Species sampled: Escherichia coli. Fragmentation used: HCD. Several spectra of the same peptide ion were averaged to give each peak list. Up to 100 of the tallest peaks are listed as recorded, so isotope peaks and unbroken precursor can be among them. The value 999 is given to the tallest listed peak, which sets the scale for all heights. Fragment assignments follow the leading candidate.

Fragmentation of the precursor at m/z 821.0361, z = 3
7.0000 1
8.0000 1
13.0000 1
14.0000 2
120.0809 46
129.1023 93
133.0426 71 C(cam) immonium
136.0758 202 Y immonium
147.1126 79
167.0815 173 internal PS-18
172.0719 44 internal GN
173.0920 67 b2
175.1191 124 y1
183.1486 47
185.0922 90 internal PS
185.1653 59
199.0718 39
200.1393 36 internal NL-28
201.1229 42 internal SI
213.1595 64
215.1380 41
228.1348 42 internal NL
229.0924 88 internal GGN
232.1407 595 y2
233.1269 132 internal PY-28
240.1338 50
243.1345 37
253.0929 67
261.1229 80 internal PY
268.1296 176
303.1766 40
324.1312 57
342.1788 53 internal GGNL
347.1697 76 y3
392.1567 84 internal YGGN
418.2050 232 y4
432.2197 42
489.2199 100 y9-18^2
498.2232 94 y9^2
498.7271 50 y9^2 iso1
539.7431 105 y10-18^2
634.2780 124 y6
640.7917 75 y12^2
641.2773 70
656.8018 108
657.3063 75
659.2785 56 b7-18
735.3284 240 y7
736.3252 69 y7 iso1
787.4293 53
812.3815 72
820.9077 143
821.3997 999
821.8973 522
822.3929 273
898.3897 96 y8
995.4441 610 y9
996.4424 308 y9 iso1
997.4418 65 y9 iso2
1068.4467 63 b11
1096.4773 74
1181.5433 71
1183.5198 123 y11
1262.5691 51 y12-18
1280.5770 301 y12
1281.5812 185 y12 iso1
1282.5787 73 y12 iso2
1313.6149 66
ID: ATGC[+57.0215]SSIYGGNLPSTPYTTDAN[+0.9840]GR (prob. 0.99)
Modified residues: carbamidomethylation on C4 and deamidation on N22
Intensity explained: 59%
Bonds covered: 12 of 23
From protein: Probable pyruvate-flavodoxin oxidoreductase (ydbK, P52647)
Position in protein: 844-867